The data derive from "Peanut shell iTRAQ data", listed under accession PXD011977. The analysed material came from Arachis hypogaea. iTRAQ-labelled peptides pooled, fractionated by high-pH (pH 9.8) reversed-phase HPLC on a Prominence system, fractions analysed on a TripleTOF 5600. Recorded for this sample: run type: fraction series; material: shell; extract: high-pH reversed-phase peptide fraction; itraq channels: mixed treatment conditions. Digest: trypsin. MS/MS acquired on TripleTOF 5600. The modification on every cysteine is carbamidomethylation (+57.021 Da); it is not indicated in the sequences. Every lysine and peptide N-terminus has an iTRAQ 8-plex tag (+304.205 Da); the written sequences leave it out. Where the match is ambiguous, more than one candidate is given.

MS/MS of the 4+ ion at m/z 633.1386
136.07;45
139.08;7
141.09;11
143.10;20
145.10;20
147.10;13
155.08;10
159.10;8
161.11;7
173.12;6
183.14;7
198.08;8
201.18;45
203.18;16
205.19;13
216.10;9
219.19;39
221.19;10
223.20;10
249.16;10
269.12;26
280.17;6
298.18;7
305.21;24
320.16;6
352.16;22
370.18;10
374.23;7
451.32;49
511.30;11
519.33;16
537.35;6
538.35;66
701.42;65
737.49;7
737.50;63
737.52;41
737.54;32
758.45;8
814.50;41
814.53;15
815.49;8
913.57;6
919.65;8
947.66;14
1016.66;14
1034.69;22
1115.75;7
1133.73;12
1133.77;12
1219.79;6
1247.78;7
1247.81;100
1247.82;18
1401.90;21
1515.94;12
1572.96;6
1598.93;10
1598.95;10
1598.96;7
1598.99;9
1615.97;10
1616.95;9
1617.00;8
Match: KPLSVNPGNTVLYSK (near certain, 99%)
PTMs: only the fixed ones | Bond coverage: 11 of 14 | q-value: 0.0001 | Precursor neutral mass: 2528.525 Da | Order not shown by the fragments: P2-L3, P7-N9
Interpreted peaks: b6 = 1247.81; y2 = 538.35; y3 = 701.42; y1 = 451.32; b1 = 737.52; y4 = 814.50; b4 = 1034.69; b4-18 = 1016.66; b3 = 947.66; b9 = 1515.94; b5 = 1133.73; b10-18 = 1598.95; b10 = 1616.95; b9(2+) = 758.45; a3 = 919.65; int. PLS = 298.18; b5-18 = 1115.75; int. PLS-18 = 280.17; y5 = 913.57